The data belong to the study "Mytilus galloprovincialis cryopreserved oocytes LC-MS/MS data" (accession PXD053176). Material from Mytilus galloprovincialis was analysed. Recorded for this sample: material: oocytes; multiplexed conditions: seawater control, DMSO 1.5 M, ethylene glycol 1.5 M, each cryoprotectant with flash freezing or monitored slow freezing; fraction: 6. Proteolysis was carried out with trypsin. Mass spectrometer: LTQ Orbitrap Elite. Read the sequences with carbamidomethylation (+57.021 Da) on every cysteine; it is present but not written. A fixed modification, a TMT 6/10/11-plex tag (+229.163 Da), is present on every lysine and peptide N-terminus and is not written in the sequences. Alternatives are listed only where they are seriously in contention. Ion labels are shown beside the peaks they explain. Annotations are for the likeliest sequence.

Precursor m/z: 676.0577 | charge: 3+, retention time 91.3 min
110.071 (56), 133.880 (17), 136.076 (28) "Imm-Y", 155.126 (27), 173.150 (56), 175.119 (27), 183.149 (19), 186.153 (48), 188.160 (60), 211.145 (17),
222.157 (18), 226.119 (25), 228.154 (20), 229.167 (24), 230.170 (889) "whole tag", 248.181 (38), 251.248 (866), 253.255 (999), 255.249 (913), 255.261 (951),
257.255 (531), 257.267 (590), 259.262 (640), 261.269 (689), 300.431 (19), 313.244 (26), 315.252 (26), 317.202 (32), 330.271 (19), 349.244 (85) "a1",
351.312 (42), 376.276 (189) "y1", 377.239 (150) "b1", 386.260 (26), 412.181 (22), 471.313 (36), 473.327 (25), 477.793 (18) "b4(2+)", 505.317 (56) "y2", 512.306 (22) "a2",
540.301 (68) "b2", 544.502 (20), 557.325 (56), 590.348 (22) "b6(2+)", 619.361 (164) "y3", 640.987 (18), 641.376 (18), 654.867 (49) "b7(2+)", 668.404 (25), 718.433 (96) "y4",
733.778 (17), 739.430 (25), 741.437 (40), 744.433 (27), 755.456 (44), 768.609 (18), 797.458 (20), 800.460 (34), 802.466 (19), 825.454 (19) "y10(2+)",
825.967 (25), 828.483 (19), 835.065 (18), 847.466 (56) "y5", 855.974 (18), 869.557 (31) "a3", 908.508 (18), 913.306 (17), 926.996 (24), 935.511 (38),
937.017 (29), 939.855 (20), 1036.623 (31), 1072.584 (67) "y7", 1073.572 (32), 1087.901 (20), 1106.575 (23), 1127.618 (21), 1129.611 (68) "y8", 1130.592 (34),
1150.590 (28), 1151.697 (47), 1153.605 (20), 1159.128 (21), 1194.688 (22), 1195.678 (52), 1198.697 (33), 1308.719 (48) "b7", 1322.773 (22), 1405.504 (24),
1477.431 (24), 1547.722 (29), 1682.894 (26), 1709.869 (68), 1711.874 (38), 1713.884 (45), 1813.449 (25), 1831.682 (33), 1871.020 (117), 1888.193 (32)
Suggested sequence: FYKGPQEVNEK
Probability correct: 0.90
PTMs: only the fixed ones; Molecular formula: C85[13C]12H151N18[15N]3O25; Calculated monoisotopic mass: 2025.1504 Da; Bonds covered: 9 of 10; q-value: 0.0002; Protein match: long-chain-fatty-acid--CoA ligase (MGAL_10B008817, A0A8B6DD42); Order not shown by the fragments: P5-Q6